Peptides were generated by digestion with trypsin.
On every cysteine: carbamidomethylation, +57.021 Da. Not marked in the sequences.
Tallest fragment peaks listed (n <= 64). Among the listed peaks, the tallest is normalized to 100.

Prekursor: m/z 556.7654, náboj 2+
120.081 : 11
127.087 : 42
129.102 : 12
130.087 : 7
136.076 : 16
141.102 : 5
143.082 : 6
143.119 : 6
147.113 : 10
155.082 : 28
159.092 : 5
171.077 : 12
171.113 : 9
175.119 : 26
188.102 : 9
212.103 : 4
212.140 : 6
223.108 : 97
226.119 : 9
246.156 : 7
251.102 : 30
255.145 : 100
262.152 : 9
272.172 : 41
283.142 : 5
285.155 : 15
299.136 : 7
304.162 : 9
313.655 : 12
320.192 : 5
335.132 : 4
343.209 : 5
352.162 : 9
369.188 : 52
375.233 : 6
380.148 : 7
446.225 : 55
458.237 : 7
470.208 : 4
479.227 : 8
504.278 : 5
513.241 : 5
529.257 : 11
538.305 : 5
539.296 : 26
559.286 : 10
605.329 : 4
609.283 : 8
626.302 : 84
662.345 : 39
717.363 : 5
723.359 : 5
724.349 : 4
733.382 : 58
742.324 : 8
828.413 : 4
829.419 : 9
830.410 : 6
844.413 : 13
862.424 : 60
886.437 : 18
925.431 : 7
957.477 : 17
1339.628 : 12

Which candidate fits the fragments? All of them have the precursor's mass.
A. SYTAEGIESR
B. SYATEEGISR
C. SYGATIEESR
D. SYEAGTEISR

D, i.e. SYEAGTEISR.

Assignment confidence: 99%
Assigned peaks: 223.11: a2, 862.42: y8, 733.38: y7, 662.35: y6, 251.10: b2, 175.12: y1, 136.08: Imm-Y, 844.41: y8-18, 262.15: y2, 380.15: b3, 375.23: y3, 513.24: y9^2, 504.28: y4, 605.33: y5